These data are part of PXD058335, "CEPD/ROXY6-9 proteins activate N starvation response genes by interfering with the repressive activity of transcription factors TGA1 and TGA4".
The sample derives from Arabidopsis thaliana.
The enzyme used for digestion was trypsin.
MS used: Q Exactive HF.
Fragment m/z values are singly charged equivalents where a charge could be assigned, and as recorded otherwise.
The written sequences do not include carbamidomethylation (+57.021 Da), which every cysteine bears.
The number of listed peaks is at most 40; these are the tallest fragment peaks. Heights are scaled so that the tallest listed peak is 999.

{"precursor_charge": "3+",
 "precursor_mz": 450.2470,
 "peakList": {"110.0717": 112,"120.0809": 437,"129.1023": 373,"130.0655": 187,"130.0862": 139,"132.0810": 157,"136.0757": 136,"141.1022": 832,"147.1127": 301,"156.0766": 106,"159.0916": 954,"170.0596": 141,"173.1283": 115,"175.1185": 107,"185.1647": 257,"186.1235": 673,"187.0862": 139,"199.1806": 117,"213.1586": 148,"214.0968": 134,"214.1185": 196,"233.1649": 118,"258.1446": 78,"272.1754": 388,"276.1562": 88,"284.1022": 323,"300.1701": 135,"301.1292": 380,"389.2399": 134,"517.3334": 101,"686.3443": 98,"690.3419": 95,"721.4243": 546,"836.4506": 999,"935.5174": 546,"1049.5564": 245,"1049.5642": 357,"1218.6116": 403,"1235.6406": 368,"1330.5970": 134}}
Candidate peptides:
#1 IWNVDGFKLEK, 99%
Bonds covered: 9 of 10; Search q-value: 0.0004
Marked peaks: {"y1": 147.11, "y2": 276.16, "y3": 389.24, "y4": 517.33, "y6": 721.42, "y7": 836.45, "y8": 935.52, "y9": 1049.56, "y10": 1235.64, "b2": 300.17, "y1-H2O": 129.10, "y1-NH3": 130.09, "y2-H2O": 258.14, "y2-NH3 2+": 130.07, "y10-NH3": 1218.61, "a2": 272.18, "internal NV-CO": 186.12, "internal NV": 214.12, "internal WN": 301.13, "immonium F": 120.08, "immonium W": 159.09}